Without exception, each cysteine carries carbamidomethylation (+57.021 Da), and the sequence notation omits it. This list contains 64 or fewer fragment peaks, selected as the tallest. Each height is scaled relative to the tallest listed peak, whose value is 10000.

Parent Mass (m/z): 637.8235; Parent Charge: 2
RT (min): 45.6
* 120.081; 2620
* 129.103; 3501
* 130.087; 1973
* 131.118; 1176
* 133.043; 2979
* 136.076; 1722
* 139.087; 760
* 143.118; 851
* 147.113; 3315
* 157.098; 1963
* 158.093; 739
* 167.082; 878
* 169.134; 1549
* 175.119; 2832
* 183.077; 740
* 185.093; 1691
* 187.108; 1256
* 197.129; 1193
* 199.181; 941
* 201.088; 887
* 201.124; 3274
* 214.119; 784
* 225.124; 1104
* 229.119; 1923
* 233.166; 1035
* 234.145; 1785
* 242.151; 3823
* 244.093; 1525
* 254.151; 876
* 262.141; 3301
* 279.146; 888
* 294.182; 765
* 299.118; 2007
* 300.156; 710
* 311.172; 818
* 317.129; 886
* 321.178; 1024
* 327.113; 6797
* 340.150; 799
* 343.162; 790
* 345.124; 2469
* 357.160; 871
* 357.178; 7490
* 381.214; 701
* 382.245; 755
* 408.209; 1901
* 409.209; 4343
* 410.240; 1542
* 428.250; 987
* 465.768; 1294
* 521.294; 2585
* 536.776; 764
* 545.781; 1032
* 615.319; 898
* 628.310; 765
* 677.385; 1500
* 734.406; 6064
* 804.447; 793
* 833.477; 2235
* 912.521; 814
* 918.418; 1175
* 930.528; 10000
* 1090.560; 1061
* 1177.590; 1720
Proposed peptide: PSCPVGGVLSSSK (0.99)
Modified residues: only the fixed ones
Molecular formula: C53H91N15O19S
Calculated monoisotopic mass: 1273.6336 Da
Share of listed intensity explained: 58%
Protein's organism: Homo sapiens
Annotated peaks:
y1-H2O: 129.103
y1-NH3: 130.087
imm. C(cam): 133.043
y1: 147.113
a2: 157.098
b2-H2O: 167.082
internal PV-CO: 169.134
b2: 185.093
internal PV: 197.129
internal LS: 201.124
internal VGG: 214.119
y2: 234.145
internal PVG: 254.151
internal PVGG: 311.172
a3: 317.129
y3: 321.178
b3-H2O: 327.113
b3: 345.124
internal CPV: 357.160
y4: 408.209
internal PVGGV: 410.240
y10(2+): 465.768
y5: 521.294
y11-H2O(2+): 536.776
y11(2+): 545.781
y7: 677.385
y8: 734.406
y9: 833.477
y10-H2O: 912.521
y10: 930.528
y11: 1090.560
y12: 1177.590

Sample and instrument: The biological source of the sample is Homo sapiens. Recorded for this sample: clinical group: histologically normal; time: fetal; material: brain; extract: basic reversed-phase peptide fractionation; method: basic reversed-phase fractionation, LTQ Orbitrap Elite; fraction: 07. Protein cleavage by trypsin. Fragmentation used: HCD.